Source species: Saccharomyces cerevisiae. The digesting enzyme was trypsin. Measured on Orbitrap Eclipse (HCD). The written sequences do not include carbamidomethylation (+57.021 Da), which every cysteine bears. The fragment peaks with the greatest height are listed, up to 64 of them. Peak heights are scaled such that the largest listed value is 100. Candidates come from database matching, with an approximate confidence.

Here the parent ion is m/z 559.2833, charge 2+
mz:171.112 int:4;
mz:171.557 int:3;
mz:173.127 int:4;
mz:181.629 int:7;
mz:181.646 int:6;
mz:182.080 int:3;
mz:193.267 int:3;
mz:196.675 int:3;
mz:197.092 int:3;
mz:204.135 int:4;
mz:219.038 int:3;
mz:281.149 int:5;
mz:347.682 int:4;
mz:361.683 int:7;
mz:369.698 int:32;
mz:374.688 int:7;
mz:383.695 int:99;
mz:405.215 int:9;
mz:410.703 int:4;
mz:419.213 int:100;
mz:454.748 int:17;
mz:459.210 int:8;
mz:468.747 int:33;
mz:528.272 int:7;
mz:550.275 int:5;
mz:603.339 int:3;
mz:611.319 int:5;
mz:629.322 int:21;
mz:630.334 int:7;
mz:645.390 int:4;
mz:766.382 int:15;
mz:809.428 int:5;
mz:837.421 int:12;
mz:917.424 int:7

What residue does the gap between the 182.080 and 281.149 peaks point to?
The gap is 99.069, which matches valine (V), residue mass 99.068.

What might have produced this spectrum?
RLEETHAVY
Reliability: 98%

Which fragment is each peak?
171.11: internal AV, 182.08: y1, 281.15: y2, 374.69: b6-18^2, 383.70: b6^2, 410.70: b7-17^2, 419.21: b7^2, 468.75: b8^2, 528.27: b4, 550.28: precursor-18^2, 611.32: b5-18, 629.32: b5, 766.38: b6, 809.43: a7, 837.42: b7

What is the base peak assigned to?
Peak m/z 419.213 -> b7^2: the first 7 residues (RLEETHA), charge 2+.

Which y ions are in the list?
y1 and y2.

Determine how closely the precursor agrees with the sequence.
The mass error is -3.9 ppm, as the calculated m/z is 559.2855.

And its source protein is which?
Aspartate aminotransferase, cytoplasmic (AAT2, P23542), residues 373 to 381.